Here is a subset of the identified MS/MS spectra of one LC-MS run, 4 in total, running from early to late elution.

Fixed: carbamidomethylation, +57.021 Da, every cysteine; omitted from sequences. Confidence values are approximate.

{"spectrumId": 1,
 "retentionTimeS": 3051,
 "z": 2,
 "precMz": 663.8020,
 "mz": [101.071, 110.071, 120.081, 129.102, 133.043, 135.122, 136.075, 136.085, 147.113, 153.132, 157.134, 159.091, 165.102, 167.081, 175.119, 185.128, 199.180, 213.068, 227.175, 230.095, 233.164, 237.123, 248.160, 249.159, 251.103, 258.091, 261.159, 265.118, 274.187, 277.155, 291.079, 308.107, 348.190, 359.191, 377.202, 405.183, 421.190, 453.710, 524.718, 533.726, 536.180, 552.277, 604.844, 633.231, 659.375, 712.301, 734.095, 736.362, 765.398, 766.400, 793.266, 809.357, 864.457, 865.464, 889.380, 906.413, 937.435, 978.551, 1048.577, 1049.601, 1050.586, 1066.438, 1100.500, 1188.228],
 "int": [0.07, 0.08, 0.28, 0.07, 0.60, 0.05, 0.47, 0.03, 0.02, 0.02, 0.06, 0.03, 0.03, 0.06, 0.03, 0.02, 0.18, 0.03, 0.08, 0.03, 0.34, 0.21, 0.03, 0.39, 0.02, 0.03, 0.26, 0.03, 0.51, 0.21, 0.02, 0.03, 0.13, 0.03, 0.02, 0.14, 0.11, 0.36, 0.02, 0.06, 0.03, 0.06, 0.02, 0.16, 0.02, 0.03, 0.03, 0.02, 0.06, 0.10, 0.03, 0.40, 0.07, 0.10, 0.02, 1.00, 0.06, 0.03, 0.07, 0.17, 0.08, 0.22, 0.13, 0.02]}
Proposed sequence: IFCPPCYDVR
Confidence: 0.99
Species: Homo sapiens
Annotated peaks:
175.119 → y1
274.187 → y2
552.277 → y4
712.301 → y5
809.357 → y6
405.183 → y6^2+
906.413 → y7
453.710 → y7^2+
1066.438 → y8
533.726 → y8^2+
261.159 → b2
421.190 → b3
889.380 → y7-NH3
524.718 → y8-H2O^2+
233.164 → a2
230.095 → internal CP-CO
258.091 → internal CP
308.107 → internal FC
536.180 → internal PCYD
633.231 → internal PPCYD
120.081 → immonium F
133.043 → immonium C(cam)
136.075 → immonium Y

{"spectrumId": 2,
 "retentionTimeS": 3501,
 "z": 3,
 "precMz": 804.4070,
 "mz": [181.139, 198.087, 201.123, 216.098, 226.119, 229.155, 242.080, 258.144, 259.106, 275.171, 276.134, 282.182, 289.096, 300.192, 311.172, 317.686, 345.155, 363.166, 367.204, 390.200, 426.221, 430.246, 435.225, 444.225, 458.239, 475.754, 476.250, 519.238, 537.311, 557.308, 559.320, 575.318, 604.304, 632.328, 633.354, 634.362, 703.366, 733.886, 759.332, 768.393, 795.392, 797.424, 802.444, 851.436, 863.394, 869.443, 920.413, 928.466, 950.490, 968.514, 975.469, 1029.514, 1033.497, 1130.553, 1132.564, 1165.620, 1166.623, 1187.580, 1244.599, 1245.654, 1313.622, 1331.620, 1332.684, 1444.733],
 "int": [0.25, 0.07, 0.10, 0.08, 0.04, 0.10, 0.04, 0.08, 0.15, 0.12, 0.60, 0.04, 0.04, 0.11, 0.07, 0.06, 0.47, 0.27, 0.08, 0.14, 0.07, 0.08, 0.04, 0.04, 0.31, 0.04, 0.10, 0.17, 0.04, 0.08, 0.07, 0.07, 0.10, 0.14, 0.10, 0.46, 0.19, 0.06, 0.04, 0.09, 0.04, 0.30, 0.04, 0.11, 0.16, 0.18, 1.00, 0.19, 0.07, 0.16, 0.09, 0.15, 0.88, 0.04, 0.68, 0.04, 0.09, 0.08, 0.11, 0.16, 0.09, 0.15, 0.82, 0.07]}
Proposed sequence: [Acetyl]-HGPVDQKFQSIVIGCALEDQK
Confidence: 0.95
Runners-up: HGPVDQK[Acetyl]FQSIVIGCALEDQK - 0.05
The fragments leave the site open.
Species: Homo sapiens
Annotated peaks, assuming the first:
275.171 → y2
390.200 → y3
519.238 → y4
632.328 → y5
703.366 → y6
863.394 → y7
920.413 → y8
1033.497 → y9
1132.564 → y10
1245.654 → y11
1332.684 → y12
258.144 → y2-NH3
198.087 → internal QS-H2O
201.123 → internal SI
216.098 → internal QS
276.134 → internal FQ
282.182 → internal SIV-H2O
289.096 → internal GCA
300.192 → internal SIV
345.155 → internal FQS-H2O
363.166 → internal FQS
476.250 → internal FQSI

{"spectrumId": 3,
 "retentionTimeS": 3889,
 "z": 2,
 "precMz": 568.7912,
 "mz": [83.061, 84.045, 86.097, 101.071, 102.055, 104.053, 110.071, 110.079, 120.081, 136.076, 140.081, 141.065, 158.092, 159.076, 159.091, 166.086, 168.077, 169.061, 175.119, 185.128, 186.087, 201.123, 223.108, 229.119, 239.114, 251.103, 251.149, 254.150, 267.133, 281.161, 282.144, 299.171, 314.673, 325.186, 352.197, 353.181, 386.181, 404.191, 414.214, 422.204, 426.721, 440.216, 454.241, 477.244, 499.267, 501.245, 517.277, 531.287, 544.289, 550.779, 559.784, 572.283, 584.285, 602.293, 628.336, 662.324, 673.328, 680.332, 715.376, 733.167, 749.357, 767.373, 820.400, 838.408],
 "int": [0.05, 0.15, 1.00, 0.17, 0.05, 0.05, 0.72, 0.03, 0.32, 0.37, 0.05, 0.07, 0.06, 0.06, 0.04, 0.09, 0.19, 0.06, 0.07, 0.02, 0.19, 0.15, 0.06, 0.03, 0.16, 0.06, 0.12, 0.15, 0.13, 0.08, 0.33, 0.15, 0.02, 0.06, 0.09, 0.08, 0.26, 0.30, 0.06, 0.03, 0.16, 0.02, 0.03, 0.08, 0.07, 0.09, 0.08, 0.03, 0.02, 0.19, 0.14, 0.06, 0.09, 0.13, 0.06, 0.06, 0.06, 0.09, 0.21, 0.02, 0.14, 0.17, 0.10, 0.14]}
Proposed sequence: QGLASYLHTF
Confidence: 0.99
Species: Homo sapiens
Annotated peaks:
166.086 → y1
267.133 → y2
404.191 → y3
517.277 → y4
680.332 → y5
767.373 → y6
838.408 → y7
186.087 → b2
299.171 → b3
386.181 → y3-H2O
499.267 → y4-H2O
662.324 → y5-H2O
749.357 → y6-H2O
820.400 → y7-H2O
168.077 → b2-H2O
169.061 → b2-NH3
281.161 → b3-H2O
282.144 → b3-NH3
352.197 → b4-H2O
353.181 → b4-NH3
440.216 → b5-NH3
602.293 → b6-H2O
715.376 → b7-H2O
426.721 → b8-H2O^2+
477.244 → b9-H2O^2+
101.071 → a1
158.092 → a2
559.784 → precursor-H2O^2+
141.065 → internal AS-H2O
159.076 → internal AS
185.128 → internal LA
223.108 → internal SY-CO
239.114 → internal HT
251.103 → internal SY
251.149 → internal LH
414.214 → internal YLH
501.245 → internal SYLH
84.045 → immonium Q-NH3
86.097 → immonium L/I
110.071 → immonium H
120.081 → immonium F
136.076 → immonium Y

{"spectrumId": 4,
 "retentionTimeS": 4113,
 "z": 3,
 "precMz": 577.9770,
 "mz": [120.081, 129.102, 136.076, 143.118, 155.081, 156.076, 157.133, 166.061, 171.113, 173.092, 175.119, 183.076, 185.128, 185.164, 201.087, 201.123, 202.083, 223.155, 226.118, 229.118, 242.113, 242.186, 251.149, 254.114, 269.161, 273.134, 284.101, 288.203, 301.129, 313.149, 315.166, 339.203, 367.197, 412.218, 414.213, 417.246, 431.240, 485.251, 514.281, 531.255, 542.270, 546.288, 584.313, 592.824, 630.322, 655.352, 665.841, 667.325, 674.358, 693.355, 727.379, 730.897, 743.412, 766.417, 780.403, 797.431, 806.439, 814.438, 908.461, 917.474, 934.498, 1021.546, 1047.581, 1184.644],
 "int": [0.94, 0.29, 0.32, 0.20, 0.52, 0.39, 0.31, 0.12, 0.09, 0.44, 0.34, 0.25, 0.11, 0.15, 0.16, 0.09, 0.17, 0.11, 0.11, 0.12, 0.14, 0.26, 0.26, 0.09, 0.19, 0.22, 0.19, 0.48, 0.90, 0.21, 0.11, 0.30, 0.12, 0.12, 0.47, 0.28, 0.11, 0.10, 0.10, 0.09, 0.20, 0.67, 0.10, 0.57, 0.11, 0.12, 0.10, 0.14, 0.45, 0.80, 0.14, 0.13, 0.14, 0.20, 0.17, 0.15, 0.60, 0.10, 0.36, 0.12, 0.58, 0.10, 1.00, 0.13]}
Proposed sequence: EAAIYHLQLFEELR
Confidence: 0.99
Species: Homo sapiens
Annotated peaks:
175.119 → y1
288.203 → y2
417.246 → y3
546.288 → y4
693.355 → y5
806.439 → y6
934.498 → y7
1047.581 → y8
1184.644 → y9
592.824 → y9^2+
674.358 → y10^2+
730.897 → y11^2+
766.417 → y12^2+
201.087 → b2
917.474 → y7-NH3
584.313 → y9-NH3^2+
665.841 → y10-NH3^2+
183.076 → b2-H2O
254.114 → b3-H2O
367.197 → b4-H2O
667.325 → b6-H2O
780.403 → b7-H2O
908.461 → b8-H2O
1021.546 → b9-H2O
173.092 → a2
157.133 → internal AI-CO
185.128 → internal AI
223.155 → internal HL-CO
251.149 → internal HL
273.134 → internal YH-CO
301.129 → internal YH
414.213 → internal IYH
485.251 → internal AIYH
542.270 → internal YHLQ
120.081 → immonium F
136.076 → immonium Y

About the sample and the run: Derived from Homo sapiens. Experimental condition: strain: HCA2-hTert; material: primary fibroblasts; genotype: ATG7 knockout; treatment: heavy SILAC labeling (13C6 Arg, 13C6 Lys); time: 4 days of labeling; medium: SILAC MEM with 15% dialyzed FBS; setting: confluent quiescent culture. The spectra were recorded with HCD fragmentation.